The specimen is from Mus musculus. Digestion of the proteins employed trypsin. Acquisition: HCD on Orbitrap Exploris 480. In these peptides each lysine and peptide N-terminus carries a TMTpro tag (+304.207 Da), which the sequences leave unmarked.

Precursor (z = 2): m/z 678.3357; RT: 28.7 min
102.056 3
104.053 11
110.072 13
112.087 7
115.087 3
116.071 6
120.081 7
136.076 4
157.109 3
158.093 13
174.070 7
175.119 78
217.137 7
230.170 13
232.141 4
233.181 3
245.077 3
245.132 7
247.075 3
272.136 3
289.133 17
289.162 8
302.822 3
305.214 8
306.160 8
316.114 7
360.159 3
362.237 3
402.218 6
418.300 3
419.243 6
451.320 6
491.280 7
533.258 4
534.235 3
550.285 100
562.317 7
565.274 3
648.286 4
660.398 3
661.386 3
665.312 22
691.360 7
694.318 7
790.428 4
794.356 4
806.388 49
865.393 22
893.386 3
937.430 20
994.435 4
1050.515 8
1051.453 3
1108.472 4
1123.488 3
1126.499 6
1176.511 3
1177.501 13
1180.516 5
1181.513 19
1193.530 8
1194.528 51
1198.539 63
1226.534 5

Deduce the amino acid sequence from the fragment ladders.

Precursor: m/z 678.3357; charge: 2+; neutral mass: 1354.657 Da.

y ions read from the C-terminal end; the starting point is water plus a proton (19.018):
y1 175.119: +156.101 = R
y2 306.160: +131.041 = M
y3 419.243: +113.083 = L/I
y4 550.285: +131.042 = M
y5 665.312: +115.027 = D
y6 794.356: +129.044 = E
y7 865.393: +71.037 = A
y8 994.435: +129.042 = E
Beyond the last y ion, up to the whole peptide (MH+): 361.23 = G with the terminal +304.21

Beginning at a proton (1.007), read the b ions from the N-terminus:
b1 362.237: +361.230 = G with the terminal +304.21
b2 491.280: +129.043 = E
b3 562.317: +71.037 = A
b4 691.360: +129.043 = E
b5 806.388: +115.028 = D
b6 937.430: +131.042 = M
b7 1050.515: +113.085 = L/I
MH+ less water exceeds the last b ion by 287.14, corresponding to maybe M + R, or T + W; order not shown

The matched sequence, GEAEDMLMR, has a theoretical mass of 1354.655 Da. These steps cannot tell L from I.

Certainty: 0.99
Peak labels:
ion	m/z
E immonium	102.056
M immonium	104.053
R-NH3 immonium	112.087
y1-H2O	157.109
y1-NH3	158.093
y1	175.119
ML-CO internal	217.137
ED internal	245.077
ML internal	245.132
DM internal	247.075
y2-NH3	289.133
cleaved tag	305.214
y2	306.160
AED internal	316.114
DML internal	360.159
b1	362.237
y3-NH3	402.218
y3	419.243
b2	491.280
y4-NH3	533.258
y4	550.285
b3	562.317
y5-NH3	648.286
y5	665.312
b4	691.360
y6	794.356
b5	806.388
y7	865.393
b6	937.430
y8	994.435
b7	1050.515